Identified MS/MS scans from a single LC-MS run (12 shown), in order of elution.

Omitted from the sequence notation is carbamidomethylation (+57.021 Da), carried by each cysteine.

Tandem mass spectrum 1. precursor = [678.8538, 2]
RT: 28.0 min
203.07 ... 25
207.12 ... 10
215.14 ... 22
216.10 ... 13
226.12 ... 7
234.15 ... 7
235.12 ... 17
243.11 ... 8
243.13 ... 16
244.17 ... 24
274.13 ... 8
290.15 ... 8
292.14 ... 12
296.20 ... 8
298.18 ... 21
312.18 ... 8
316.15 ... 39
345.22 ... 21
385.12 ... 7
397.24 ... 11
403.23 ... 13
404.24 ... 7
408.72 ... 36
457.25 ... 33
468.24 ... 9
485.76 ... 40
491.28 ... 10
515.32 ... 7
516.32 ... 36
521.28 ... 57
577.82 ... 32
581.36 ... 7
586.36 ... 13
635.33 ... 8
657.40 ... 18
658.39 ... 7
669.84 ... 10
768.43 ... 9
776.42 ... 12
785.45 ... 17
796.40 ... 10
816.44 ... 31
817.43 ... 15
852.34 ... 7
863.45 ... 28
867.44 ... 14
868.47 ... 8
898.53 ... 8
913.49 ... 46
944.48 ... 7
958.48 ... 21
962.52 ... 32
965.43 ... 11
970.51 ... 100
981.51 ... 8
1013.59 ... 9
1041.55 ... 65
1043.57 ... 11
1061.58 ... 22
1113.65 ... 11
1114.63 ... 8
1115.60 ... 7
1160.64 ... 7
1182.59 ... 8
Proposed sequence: SDLAGPHYLLDR (prob. 0.99)
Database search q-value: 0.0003
Assigned peaks:
203.07 → b2
207.12 → internal-PH-CO
226.12 → internal-AGP
235.12 → internal-PH
290.15 → y2
292.14 → internal-GPH
316.15 → b3
403.23 → y3
408.72 → y6^2
457.25 → y7^2
485.76 → y8^2
516.32 → y4
521.28 → y9^2
577.82 → y10^2
635.33 → y11^2
669.84 → precursor-H2O^2
816.44 → y6
913.49 → y7
970.51 → y8
1041.55 → y9
1182.59 → b11
Apparently also in the isolation window: LETNLQAAGITPK (2+, m/z 678.38): b2 243.13, y2 244.17, y3 345.22, y5 515.32, y6 586.36, y7 657.40, y8 785.45

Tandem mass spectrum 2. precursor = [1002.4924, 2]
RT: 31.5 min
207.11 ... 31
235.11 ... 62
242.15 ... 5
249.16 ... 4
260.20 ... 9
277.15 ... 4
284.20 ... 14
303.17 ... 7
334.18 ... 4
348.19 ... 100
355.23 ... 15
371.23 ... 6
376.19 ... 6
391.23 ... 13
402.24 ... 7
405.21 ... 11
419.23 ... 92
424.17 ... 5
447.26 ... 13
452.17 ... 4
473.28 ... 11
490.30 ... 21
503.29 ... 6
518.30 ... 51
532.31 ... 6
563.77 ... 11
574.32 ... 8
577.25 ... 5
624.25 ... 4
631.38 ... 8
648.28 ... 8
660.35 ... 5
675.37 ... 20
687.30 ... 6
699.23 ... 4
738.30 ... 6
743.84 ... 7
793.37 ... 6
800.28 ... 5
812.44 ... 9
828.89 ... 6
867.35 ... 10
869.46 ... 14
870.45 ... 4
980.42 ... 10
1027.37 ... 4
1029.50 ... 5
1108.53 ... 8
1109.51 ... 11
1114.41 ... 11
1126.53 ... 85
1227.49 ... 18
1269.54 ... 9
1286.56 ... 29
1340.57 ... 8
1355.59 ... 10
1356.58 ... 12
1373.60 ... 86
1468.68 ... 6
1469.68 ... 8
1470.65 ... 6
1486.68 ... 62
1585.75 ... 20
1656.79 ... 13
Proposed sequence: AYLAVISCPCGHTANEIK (prob. 0.99)
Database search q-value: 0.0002
Assigned peaks:
207.11 → a2
235.11 → b2
249.16 → internal-YL-CO
260.20 → y2
277.15 → internal-YL
284.20 → internal-LAV
348.19 → b3
371.23 → y3-H2O
391.23 → a4
419.23 → b4
447.26 → internal-YLAV
452.17 → internal-PCGH
490.30 → a5
503.29 → y4
518.30 → b5
563.77 → y10^2
574.32 → y5
624.25 → internal-PCGHTA
631.38 → b6
675.37 → y6
687.30 → y12^2
743.84 → y13^2
793.37 → y14^2
812.44 → y7
828.89 → y15^2
869.46 → y8
1108.53 → y10-H2O
1109.51 → y10-NH3
1126.53 → y10
1269.54 → y11-NH3
1286.56 → y11
1355.59 → y12-H2O
1356.58 → y12-NH3
1373.60 → y12
1468.68 → y13-H2O
1469.68 → y13-H2O M+1
1486.68 → y13
1585.75 → y14
1656.79 → y15

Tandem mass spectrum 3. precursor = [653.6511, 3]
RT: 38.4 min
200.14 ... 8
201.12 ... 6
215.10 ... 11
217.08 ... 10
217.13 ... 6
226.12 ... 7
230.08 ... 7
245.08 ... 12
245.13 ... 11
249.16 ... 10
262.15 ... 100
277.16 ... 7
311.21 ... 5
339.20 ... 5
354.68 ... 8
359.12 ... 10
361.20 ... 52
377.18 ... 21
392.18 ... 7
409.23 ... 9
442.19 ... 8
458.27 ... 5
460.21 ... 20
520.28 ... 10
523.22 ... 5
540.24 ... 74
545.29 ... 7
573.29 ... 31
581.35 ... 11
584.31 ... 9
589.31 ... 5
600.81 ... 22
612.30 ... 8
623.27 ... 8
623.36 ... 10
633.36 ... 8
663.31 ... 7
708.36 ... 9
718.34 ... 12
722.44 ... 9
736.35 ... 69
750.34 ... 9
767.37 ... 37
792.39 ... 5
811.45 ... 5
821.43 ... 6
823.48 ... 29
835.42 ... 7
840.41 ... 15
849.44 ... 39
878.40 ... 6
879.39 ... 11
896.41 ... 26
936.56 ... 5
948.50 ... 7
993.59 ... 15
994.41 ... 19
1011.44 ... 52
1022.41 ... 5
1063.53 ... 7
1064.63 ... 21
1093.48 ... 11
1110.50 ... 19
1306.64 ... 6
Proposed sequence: TDKDIYIVDENIYDSR (prob. 0.99)
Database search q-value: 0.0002
Assigned peaks:
215.10 → internal-VD
217.08 → b2
245.08 → internal-DE
245.13 → y2-NH3
249.16 → internal-IY-CO
262.15 → y2
277.16 → internal-IY
359.12 → internal-DEN
377.18 → y3
392.18 → internal-DIY
442.19 → b4-H2O
460.21 → b4
520.28 → internal-KDIY
523.22 → y4-NH3
540.24 → y4
545.29 → a5
573.29 → b5
612.30 → y10^2
708.36 → a6
718.34 → b6-H2O
736.35 → b6
750.34 → y6-NH3
767.37 → y6
849.44 → b7
878.40 → y7-H2O
879.39 → y7-NH3
896.41 → y7
948.50 → b8
994.41 → y8-NH3
1011.44 → y8
1063.53 → b9
1093.48 → y9-NH3
1110.50 → y9

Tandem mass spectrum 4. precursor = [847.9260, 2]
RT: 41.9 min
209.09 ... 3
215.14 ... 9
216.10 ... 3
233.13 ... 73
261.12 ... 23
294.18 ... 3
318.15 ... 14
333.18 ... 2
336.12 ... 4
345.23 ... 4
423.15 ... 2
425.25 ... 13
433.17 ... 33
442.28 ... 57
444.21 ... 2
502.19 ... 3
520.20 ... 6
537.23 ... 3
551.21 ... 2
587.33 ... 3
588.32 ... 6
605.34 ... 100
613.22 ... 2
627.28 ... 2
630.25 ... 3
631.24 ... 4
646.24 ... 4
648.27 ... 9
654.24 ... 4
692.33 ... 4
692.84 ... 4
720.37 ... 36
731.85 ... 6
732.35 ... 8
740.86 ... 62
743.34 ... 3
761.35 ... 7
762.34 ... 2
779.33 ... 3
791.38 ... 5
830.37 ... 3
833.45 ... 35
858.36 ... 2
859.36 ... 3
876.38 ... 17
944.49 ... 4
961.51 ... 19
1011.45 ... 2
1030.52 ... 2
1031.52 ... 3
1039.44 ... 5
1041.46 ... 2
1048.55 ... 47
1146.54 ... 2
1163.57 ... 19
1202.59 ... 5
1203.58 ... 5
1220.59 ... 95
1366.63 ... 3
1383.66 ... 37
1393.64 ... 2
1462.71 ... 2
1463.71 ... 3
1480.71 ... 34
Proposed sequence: LTPYGDSQLDYPGIR (prob. 0.99)
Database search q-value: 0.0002
Assigned peaks:
215.14 → b2
216.10 → internal-SQ
233.13 → internal-PY-CO
261.12 → internal-PY
294.18 → b3-H2O
318.15 → internal-PYG
336.12 → internal-YGD
345.23 → y3
423.15 → internal-YGDS
425.25 → y4-NH3
433.17 → internal-PYGD
442.28 → y4
444.21 → internal-DSQL
520.20 → internal-PYGDS
588.32 → y5-NH3
605.34 → y5
648.27 → internal-PYGDSQ
692.33 → y12^2
720.37 → y6
731.85 → y13-H2O^2
732.35 → y13-NH3^2
740.86 → y13^2
791.38 → y14^2
833.45 → y7
944.49 → y8-NH3
961.51 → y8
1031.52 → y9-NH3
1048.55 → y9
1146.54 → y10-NH3
1163.57 → y10
1202.59 → y11-H2O
1203.58 → y11-NH3
1220.59 → y11
1366.63 → y12-NH3
1383.66 → y12
1480.71 → y13

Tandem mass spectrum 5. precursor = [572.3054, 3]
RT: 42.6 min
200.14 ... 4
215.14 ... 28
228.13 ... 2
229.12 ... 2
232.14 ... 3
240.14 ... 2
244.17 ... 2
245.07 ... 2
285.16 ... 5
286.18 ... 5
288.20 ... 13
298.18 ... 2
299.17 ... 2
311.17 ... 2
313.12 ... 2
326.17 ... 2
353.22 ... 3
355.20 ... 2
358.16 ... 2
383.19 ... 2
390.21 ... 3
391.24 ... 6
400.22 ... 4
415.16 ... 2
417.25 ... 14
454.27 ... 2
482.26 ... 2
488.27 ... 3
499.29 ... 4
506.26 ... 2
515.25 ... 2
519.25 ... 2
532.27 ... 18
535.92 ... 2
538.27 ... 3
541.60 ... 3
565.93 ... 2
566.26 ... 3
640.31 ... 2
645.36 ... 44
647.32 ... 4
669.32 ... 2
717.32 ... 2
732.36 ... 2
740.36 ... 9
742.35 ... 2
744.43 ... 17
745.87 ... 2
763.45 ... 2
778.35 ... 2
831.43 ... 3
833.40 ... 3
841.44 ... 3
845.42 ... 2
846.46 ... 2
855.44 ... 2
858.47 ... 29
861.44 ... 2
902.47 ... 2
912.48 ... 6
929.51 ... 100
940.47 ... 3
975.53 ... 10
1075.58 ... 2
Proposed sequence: EGGSIPVTITLQEASGR (prob. 0.90)
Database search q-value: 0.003
Assigned peaks:
232.14 → y2
313.12 → b4-H2O
390.21 → y4
519.25 → y5
647.32 → y6
861.44 → y8
1075.58 → y10

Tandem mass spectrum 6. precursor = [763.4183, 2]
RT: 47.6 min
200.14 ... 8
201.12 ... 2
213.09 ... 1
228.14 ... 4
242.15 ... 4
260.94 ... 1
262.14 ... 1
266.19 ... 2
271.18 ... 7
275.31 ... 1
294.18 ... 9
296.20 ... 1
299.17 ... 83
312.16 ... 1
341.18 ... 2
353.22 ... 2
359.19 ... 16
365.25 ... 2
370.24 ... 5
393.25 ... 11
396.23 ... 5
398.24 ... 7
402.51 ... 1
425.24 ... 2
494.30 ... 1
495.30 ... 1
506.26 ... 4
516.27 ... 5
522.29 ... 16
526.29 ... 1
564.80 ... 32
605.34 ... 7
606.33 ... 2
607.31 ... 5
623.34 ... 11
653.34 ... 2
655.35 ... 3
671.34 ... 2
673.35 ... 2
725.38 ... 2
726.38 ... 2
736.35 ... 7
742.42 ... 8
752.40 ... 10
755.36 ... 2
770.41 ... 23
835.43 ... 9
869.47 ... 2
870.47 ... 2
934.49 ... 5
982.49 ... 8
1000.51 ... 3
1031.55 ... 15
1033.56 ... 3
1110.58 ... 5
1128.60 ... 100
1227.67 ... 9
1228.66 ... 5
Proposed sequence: GLQVPPVVETFPDK (prob. 0.99)
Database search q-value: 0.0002
Assigned peaks:
200.14 → internal-QV-CO
213.09 → internal-PD
228.14 → internal-QV
242.15 → internal-LQ
262.14 → y2
271.18 → a3
294.18 → internal-VPP
296.20 → internal-PVV
299.17 → b3
341.18 → y3-H2O
359.19 → y3
370.24 → a4
393.25 → internal-VPPV
398.24 → b4
425.24 → internal-PVVE
495.30 → b5
506.26 → y4
516.27 → y9^2
522.29 → internal-PPVVE
564.80 → y10^2
605.34 → y11-H2O^2
607.31 → y5
623.34 → internal-PPVVET
673.35 → internal-PVVETF
726.38 → y13-NH3^2
736.35 → y6
835.43 → y7
934.49 → y8
1031.55 → y9
1110.58 → y10-H2O
1128.60 → y10
1227.67 → y11

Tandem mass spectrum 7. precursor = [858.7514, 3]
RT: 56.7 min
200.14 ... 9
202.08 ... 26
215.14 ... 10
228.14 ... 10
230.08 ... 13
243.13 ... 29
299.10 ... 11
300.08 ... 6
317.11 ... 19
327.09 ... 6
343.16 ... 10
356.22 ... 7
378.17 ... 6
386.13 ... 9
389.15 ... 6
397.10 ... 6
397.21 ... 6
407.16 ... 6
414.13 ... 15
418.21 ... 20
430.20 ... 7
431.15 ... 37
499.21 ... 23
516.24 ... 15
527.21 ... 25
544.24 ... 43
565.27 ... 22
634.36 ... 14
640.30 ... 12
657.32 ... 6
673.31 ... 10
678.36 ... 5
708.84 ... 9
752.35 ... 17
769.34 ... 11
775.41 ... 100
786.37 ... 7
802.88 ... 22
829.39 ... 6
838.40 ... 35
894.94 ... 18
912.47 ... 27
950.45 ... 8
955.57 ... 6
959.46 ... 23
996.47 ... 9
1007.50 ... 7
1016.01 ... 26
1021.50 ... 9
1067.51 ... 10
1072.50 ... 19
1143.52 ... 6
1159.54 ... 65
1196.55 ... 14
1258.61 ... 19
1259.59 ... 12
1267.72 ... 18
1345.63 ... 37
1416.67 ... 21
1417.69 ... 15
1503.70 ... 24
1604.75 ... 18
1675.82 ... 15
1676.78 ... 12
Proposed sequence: NSDNIIEIATSASVSCHPIFGADR (prob. 0.99)
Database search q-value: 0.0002
Assigned peaks:
200.14 → internal-NI-CO
202.08 → b2
215.14 → internal-IE-CO
228.14 → internal-NI
230.08 → internal-DN
243.13 → internal-IE
299.10 → b3-H2O
300.08 → b3-NH3
317.11 → b3
343.16 → internal-DNI
356.22 → internal-IIE
414.13 → b4-NH3
418.21 → y4
430.20 → internal-SDNI
431.15 → b4
516.24 → a5
527.21 → b5-NH3
544.24 → b5
565.27 → y5
640.30 → b6-NH3
657.32 → b6
678.36 → y6
708.84 → y13^2
752.35 → y14^2
769.34 → b7-NH3
775.41 → y7
786.37 → b7
802.88 → y15^2
829.39 → y16-H2O^2
838.40 → y16^2
894.94 → y17^2
912.47 → y8
950.45 → y18-H2O^2
959.46 → y18^2
996.47 → b19-H2O^2
1007.50 → y19-NH3^2
1016.01 → y19^2
1072.50 → y9
1159.54 → y10
1258.61 → y11
1345.63 → y12
1416.67 → y13
1503.70 → y14
1604.75 → y15

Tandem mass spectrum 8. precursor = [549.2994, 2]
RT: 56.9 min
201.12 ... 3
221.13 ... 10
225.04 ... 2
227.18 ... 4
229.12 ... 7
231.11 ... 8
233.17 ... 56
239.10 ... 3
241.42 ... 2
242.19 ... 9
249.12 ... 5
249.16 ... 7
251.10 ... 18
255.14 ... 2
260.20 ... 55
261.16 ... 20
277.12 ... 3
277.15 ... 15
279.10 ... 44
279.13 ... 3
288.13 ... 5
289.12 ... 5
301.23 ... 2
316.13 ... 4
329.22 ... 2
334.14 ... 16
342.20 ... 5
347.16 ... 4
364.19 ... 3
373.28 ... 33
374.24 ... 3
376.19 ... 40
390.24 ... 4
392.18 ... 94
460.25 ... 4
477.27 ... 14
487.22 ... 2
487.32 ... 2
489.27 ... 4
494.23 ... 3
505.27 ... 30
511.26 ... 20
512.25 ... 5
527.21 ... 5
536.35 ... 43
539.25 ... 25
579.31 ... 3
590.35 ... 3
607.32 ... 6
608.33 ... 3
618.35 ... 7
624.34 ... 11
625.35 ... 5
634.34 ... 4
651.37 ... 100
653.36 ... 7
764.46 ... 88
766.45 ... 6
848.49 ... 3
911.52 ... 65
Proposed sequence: GEFLDYLLK (prob. 0.99)
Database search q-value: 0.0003
Assigned peaks:
201.12 → internal-LD-CO
227.18 → internal-LL
229.12 → internal-LD
233.17 → internal-FL-CO
242.19 → y2-H2O
249.16 → internal-YL-CO
251.10 → internal-DY-CO
260.20 → y2
261.16 → internal-FL
277.15 → internal-YL
279.10 → internal-DY
316.13 → b3-H2O
334.14 → b3
373.28 → y3
376.19 → internal-FLD
390.24 → internal-YLL
392.18 → internal-LDY
505.27 → internal-LDYL
536.35 → y4
539.25 → internal-FLDY
634.34 → y5-NH3
651.37 → y5
764.46 → y6
911.52 → y7

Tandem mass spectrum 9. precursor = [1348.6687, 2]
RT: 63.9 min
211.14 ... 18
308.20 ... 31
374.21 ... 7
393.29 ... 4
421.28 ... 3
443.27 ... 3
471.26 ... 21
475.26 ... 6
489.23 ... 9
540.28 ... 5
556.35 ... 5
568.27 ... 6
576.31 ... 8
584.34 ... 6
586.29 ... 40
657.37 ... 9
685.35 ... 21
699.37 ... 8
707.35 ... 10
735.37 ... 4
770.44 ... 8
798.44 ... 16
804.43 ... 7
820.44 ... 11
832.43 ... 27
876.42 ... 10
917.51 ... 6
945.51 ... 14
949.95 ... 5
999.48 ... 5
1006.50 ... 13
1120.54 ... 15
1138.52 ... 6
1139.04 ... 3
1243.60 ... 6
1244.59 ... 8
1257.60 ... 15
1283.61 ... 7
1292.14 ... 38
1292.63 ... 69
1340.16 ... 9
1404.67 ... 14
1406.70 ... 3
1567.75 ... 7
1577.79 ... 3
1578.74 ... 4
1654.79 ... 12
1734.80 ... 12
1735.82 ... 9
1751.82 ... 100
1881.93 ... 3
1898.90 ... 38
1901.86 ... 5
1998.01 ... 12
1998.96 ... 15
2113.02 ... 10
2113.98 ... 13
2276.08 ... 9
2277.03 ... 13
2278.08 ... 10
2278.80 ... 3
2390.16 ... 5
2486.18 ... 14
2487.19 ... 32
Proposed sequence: IPPIYDVFPSYFHNGEIMTTAQR (prob. 0.99)
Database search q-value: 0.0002
Assigned peaks:
211.14 → b2
308.20 → b3
374.21 → y3
393.29 → a4
421.28 → b4
471.26 → internal-PPIY
475.26 → y4
489.23 → internal-PIYD
556.35 → a5
576.31 → y5
584.34 → b5
586.29 → internal-PPIYD
685.35 → internal-PPIYDV
699.37 → b6
707.35 → y6
735.37 → internal-PIYDVF
770.44 → a7
798.44 → b7
820.44 → y7
876.42 → y15^2
917.51 → a8
945.51 → b8
949.95 → y16^2
999.48 → y17^2
1006.50 → y9
1120.54 → y10
1138.52 → y19^2
1243.60 → y21^2
1257.60 → y11
1283.61 → y22-NH3^2
1292.14 → y22^2
1340.16 → precursor-NH3^2
1404.67 → y12
1567.75 → y13
1654.79 → y14
1734.80 → y15-NH3
1751.82 → y15
1898.90 → y16
2113.02 → y18
2276.08 → y19
2486.18 → y21
2487.19 → y21 M+1

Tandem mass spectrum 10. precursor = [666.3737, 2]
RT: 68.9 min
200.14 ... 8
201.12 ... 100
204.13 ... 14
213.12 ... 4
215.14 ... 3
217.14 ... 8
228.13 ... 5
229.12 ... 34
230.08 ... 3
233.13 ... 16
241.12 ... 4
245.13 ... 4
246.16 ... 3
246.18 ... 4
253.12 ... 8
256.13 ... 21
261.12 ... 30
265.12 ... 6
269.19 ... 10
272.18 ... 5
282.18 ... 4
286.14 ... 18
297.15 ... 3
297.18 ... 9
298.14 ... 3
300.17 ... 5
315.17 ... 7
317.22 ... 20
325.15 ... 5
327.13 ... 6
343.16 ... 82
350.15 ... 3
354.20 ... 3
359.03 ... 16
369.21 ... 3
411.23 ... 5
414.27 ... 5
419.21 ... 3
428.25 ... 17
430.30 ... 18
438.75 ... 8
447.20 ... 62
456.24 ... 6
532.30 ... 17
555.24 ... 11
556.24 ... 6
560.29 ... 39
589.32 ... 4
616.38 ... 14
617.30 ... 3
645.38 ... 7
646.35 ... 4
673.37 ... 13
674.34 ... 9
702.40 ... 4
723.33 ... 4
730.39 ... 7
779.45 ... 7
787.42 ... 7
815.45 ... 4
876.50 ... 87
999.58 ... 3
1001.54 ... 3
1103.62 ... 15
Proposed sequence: DLGGIPYWILGK (prob. 0.99)
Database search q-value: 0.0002
Assigned peaks:
201.12 → a2
204.13 → y2
228.13 → internal-LGG
229.12 → b2
233.13 → internal-PY-CO
261.12 → internal-PY
272.18 → internal-WI-CO
286.14 → b3
300.17 → internal-WI
315.17 → a4
317.22 → y3
325.15 → b4-H2O
343.16 → b4
350.15 → internal-YW
428.25 → a5
430.30 → y4
438.75 → y7^2
447.20 → internal-PYW
456.24 → b5
560.29 → internal-IPYW
616.38 → y5
673.37 → internal-PYWIL
730.39 → internal-PYWILG
779.45 → y6
876.50 → y7
1103.62 → y10

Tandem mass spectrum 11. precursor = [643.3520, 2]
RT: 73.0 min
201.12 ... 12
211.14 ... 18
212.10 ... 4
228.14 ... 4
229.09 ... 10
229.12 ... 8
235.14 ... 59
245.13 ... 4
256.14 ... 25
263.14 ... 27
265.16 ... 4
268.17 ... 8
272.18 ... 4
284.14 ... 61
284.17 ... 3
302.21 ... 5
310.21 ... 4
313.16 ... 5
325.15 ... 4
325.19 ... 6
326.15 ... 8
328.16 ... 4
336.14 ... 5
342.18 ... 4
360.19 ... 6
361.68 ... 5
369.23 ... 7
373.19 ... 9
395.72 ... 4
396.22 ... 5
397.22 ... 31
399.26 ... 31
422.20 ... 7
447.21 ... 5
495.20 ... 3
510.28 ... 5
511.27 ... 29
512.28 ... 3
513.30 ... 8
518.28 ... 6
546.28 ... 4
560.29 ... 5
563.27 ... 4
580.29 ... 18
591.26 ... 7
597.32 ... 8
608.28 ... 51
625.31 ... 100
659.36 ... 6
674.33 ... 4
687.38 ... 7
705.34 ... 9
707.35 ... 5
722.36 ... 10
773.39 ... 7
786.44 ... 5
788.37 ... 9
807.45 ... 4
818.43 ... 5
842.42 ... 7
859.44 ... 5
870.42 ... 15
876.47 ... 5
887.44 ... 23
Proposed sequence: VYPWINNPLGI (prob. 0.99)
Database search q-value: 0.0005
Assigned peaks:
235.14 → a2
245.13 → b2-H2O
263.14 → b2
268.17 → internal-PLG
302.21 → y3
325.19 → internal-NPL
326.15 → internal-NNP
342.18 → b3-H2O
360.19 → b3
397.22 → internal-PWI
399.26 → y4
447.21 → internal-YPW
511.27 → internal-PWIN
513.30 → y5
518.28 → a4
546.28 → b4
560.29 → internal-YPWI
625.31 → internal-PWINN
659.36 → b5
773.39 → b6
870.42 → b7-NH3
887.44 → b7

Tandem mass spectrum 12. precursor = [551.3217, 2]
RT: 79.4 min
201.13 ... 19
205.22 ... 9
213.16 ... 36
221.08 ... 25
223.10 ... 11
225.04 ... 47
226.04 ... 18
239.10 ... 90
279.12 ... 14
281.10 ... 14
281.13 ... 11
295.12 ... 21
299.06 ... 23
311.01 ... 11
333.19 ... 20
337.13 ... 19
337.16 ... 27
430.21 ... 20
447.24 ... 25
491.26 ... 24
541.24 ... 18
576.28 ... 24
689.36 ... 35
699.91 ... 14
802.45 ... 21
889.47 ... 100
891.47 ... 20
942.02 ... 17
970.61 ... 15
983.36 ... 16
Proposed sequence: VLSLLENWK (prob. 0.99)
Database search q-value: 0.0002
Assigned peaks:
213.16 → b2
333.19 → y2
430.21 → y3-NH3
447.24 → y3
576.28 → y4
689.36 → y5
802.45 → y6
889.47 → y7

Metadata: The sample comes from Galleria mellonella. The study asks whether wax worm (Galleria mellonella larva) saliva and its enzymes oxidize and depolymerize polyethylene. Saliva proteins were profiled by shotgun proteomics, and fractions from size exclusion and ion exchange chromatography were analysed to narrow down candidate oxidases. Experimental condition: material: saliva; time: larva; medium: beeswax. Protease: trypsin. Which instrument? Q Exactive HF.